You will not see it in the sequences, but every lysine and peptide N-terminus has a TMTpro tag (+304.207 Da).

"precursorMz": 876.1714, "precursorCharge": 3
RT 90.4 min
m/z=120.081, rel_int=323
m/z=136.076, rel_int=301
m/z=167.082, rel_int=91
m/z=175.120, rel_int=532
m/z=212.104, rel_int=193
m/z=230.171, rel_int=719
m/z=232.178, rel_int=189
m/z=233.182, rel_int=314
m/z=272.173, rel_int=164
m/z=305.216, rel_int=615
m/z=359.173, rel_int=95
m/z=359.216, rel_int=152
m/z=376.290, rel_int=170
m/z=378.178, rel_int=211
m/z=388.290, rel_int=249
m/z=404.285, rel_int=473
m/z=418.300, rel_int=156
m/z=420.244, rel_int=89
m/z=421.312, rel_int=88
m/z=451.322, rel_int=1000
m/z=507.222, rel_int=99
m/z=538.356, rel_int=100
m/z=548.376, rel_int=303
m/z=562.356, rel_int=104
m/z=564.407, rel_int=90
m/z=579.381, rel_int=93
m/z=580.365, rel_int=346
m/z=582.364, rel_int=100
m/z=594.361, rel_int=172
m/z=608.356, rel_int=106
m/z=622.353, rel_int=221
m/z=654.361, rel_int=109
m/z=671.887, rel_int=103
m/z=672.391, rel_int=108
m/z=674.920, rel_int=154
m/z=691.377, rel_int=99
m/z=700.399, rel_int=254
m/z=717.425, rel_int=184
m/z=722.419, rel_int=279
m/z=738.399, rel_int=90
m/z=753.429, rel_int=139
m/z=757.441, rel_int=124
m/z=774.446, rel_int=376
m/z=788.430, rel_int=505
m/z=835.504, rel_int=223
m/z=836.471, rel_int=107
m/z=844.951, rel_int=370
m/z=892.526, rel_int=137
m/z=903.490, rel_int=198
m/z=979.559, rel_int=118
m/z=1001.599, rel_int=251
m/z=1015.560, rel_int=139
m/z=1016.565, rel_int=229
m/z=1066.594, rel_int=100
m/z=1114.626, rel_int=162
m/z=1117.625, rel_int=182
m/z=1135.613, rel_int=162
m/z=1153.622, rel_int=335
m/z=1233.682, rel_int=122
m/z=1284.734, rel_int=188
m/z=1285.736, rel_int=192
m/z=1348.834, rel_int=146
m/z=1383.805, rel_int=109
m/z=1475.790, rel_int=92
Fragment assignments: 136.08 Imm-Y, 175.12 y1, 305.22 intact tag, 420.24 b1, 622.35 b5++, 671.89 b6++, 672.39 b6++ M+1, 691.38 y7, 700.40 b7++, 788.43 y8, 1015.56 y10, 1114.63 y11, 1284.73 y13, 1285.74 y13 M+1, 1383.81 y14
Peptide candidates:
1) DKNNYVGLVNIPTASVTGR (confident, 99%)
Mass error: +7.2 ppm | Backbone bonds with an ion: 9 of 18 | Neutral mass: 2625.492 Da | Residues the ladder does not order: K2-Y5, N10-I11, T13-G18
Apparently also in the isolation window: VWQLGSSSPNFTLEGHEK, charge 3, m/z 875.47; its peaks: 451.32 y1, 580.37 y2, 717.43 y3, 774.45 y4, 903.49 y5, 1117.63 y7, 1475.79 y10

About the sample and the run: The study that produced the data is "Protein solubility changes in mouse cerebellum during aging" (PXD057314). Organism(s): Mus musculus. The sample: run type: fraction series; material: cerebellum; fraction: 20. The proteins underwent trypsin digestion. Mass spectrometer: Orbitrap Exploris 480. Fragmentation method: HCD.